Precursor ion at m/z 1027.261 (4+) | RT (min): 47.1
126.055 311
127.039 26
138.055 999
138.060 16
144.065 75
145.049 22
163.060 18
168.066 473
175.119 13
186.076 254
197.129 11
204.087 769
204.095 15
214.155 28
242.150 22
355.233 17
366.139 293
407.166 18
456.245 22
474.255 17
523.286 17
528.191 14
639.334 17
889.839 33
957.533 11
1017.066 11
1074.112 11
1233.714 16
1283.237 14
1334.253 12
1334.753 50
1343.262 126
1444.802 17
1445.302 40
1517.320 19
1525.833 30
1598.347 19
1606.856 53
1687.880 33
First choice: not identified
Neutral mass: 4105.015 Da

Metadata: The biological source of the sample is Mus musculus. Experimental condition: treatment: pulsed SILAC heavy lysine diet. Digestion: trypsin. Fragmentation = HCD.